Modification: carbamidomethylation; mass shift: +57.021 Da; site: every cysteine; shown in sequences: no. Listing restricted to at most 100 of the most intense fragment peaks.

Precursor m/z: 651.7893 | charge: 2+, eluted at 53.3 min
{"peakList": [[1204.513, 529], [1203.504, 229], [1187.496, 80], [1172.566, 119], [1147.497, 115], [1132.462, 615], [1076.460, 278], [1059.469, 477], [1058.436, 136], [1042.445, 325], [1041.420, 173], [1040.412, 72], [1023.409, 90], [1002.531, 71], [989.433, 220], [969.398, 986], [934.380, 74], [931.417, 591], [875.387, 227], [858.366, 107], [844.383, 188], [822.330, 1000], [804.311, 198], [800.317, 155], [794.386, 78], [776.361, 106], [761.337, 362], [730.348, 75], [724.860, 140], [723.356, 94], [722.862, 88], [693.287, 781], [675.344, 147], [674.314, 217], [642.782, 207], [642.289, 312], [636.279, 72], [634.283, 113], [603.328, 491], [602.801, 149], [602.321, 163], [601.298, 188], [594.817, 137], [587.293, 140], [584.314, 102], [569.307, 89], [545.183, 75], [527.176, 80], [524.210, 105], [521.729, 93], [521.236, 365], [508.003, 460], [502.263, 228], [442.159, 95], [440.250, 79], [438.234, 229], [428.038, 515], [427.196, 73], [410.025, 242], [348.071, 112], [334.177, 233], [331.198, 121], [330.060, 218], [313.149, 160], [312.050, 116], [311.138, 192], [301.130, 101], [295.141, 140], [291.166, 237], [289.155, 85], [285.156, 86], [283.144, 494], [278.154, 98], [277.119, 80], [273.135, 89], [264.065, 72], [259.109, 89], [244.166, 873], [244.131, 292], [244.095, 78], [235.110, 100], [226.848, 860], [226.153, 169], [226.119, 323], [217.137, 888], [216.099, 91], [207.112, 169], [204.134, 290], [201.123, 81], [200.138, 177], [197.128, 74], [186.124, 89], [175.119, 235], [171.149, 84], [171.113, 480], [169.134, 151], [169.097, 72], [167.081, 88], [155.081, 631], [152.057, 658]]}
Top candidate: VAYFEGDNEMK
Probability: 0.99
Modified residues: none; Elemental formula: C57H83N13O20S; Bond coverage: 7 of 10; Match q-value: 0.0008; Protein: Aspartate 1-decarboxylase (panD, P0A792); Location: 105-115; Organism: Escherichia coli; Neutral mass: 1301.564 Da
Fragment ions:
| m/z | ion |
|---|---|
| 171.11 | b2 |
| 278.15 | y2 |
| 334.18 | b3 |
| 521.24 | y4 |
| 642.78 | parent-18^2 |
| 693.29 | y6 |
| 822.33 | y7 |
| 969.40 | y8 |
| 1132.46 | y9 |
| 1203.50 | y10 |

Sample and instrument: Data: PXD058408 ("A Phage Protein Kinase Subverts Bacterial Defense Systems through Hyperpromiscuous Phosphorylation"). The sample analysed here came from Escherichia coli. The enzyme used for digestion was trypsin. Fragmentation by HCD.